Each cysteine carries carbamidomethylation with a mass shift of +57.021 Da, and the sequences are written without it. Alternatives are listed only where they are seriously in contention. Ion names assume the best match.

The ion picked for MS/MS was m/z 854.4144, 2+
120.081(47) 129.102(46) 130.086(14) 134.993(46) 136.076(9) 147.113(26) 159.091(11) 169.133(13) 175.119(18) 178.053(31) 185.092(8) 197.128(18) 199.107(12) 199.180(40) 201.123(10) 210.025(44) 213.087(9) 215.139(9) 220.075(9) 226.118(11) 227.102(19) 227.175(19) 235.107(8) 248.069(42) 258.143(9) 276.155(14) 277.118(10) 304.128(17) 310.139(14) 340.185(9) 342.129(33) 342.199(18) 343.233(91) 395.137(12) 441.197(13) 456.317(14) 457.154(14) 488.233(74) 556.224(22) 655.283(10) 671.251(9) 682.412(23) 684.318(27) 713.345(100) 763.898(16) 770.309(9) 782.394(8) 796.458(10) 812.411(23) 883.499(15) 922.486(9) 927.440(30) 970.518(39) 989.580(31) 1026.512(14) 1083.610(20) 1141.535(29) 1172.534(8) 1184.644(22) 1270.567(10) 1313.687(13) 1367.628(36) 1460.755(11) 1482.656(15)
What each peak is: {"147.11": "y1", "343.23": "y3", "456.32": "y4", "682.41": "y6", "796.46": "y7", "970.52": "y9", "1083.61": "y10", "1184.64": "y11", "1313.69": "y12", "1460.76": "y13", "248.07": "b2", "395.14": "b3", "129.10": "y1-H2O", "130.09": "y1-NH3", "220.08": "a2", "340.19": "int(PEI)", "120.08": "imm(F)"}
Best match: SCFETLSSNPEIPVK
Estimated confidence: 0.99
PTMs: only the fixed ones | Elemental formula: C74H118N18O26S | Share of listed intensity explained: 32% | Bond coverage: 10 of 14 | Protein: Serine/threonine-protein kinase greatwall (Mastl, Q8C0P0) | Position in protein: 268-282 | Organism: Mus musculus | Neutral mass: 1706.814 Da | Residues the ladder does not order: S1-C2, P10-E11, P13-V14

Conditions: The sample was prepared from Mus musculus. Recorded for this sample: strain: E14TG2a embryonic stem cells; material: nuclear extract; genotype: control (no tagged E2F6); treatment: anti-HA immunoprecipitation. Tandem mass spectra were obtained on Q Exactive Plus.